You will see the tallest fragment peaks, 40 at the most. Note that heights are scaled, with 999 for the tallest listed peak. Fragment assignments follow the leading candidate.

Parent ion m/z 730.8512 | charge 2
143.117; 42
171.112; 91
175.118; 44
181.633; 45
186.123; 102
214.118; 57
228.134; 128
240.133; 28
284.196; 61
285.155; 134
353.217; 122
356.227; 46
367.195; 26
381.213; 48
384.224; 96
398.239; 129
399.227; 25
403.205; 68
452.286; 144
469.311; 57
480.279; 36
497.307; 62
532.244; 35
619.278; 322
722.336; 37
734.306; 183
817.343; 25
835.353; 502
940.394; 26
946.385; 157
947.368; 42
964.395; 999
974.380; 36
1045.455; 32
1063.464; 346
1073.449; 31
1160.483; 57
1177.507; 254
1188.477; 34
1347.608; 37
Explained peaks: 964.395 is y8, 835.353 is y7, 1063.464 is y9, 619.278 is y5, 1177.507 is y10, 734.306 is y6, 946.385 is y8-H2O, 285.155 is int(GLN), 398.239 is b4, 228.134 is int(LN), 186.123 is int(NV-CO), 384.224 is int(GLNV), 171.112 is b2, 403.205 is y3, 497.307 is b5, 284.196 is b3, 1160.483 is y10-NH3, 214.118 is int(NV), 469.311 is a5, 381.213 is b4-NH3, 175.118 is y1, 947.368 is y8-NH3, 143.117 is a2, 722.336 is p-NH3 2+, 1347.608 is y12, 480.279 is b5-NH3, 532.244 is y4, 1045.455 is y9-H2O, 817.343 is y7-H2O
Assignment: LGLNVETDSENNR
Match confidence: secure
Modified residues: none; Elemental formula: C58H97N19O25; Theoretical neutral mass: 1459.6903 Da; Error: -1.7 ppm; Share of listed intensity explained: 88%; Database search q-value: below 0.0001; Neutral mass: 1459.688 Da; Stretches of unproven order: none

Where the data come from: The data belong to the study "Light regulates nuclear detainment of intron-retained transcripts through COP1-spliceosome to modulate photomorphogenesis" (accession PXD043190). The sample derives from Arabidopsis thaliana. Digestion enzyme: trypsin. Fragmentation was carried out by HCD, with Orbitrap Fusion as the instrument.